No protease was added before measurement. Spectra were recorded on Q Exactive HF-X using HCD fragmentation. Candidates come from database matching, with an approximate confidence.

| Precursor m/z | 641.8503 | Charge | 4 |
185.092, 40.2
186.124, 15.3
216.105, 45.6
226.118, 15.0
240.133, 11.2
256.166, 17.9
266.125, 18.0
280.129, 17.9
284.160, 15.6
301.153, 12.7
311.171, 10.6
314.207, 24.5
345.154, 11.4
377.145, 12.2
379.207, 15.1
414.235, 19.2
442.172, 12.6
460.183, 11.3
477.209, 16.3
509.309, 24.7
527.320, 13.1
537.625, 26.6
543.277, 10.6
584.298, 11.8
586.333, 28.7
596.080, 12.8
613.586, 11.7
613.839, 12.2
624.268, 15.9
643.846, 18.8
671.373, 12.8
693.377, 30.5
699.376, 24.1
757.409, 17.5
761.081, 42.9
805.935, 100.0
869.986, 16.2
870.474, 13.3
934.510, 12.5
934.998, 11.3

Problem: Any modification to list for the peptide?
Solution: Yes, the peptide has acetylation on the N-terminus.

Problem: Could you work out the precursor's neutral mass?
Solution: In daltons, 2563.372, from (m/z − 1.00728) × 4.

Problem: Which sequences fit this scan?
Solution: (ac)-AAVGKDIEKPQVDSSTTHRIRIT
Estimated probability: 99%
Runners-up: n/a

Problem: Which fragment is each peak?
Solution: {"586.333": "y(10)^2", "643.846": "y(11)^2", "693.377": "y(12)^2", "757.409": "y(13)^2", "805.935": "y(14)^2", "537.625": "y(14)^3", "869.986": "y(15)^2", "934.510": "y(16)^2", "699.376": "y(18)^3", "761.081": "y(20)^3", "613.586": "y(22)^4", "185.092": "b(2)", "284.160": "b(3)", "584.298": "b(6)", "186.124": "y(3)-H2O^2", "256.166": "a(3)", "226.118": "internal PQ", "301.153": "internal GKD", "414.235": "internal GKDI", "613.839": "y(22)^4 iso1"}